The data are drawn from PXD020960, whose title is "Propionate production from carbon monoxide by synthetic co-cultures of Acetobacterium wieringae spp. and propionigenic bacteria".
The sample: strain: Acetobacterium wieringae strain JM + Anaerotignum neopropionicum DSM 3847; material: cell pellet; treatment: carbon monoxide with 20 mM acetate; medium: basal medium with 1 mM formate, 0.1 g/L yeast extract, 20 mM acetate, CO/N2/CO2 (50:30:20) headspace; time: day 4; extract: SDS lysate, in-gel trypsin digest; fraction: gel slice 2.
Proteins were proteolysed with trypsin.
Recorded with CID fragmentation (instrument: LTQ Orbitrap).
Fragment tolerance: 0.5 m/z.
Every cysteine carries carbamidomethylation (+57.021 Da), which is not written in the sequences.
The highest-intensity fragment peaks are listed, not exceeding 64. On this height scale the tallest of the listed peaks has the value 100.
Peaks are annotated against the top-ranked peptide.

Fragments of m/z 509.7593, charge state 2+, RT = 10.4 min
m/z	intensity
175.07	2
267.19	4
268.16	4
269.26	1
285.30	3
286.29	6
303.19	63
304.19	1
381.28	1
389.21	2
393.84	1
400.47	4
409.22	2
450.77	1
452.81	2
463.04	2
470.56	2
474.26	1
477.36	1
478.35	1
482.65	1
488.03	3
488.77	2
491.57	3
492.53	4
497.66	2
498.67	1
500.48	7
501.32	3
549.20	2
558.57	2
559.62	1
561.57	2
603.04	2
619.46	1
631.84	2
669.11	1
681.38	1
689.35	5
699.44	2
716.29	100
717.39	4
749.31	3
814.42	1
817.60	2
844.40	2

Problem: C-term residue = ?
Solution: R (arginine).

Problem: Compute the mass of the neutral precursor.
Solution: (m/z − 1.00728) × 2 = 1017.504 Da.

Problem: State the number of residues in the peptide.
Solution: Length: 8 residues.

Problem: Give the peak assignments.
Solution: y1 +R 175.07, y2 +Q 303.19, y6 749.31, b6 716.29, b6+i 717.39

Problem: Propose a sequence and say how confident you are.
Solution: LRAEMDQR
Conf.: 0.95

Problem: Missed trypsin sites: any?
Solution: 1, C-terminal to R2.

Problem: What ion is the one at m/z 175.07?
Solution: m/z 175.07 represents y1, namely the last residue (R), charge 1+.

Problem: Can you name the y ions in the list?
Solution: y1, y2 and y6.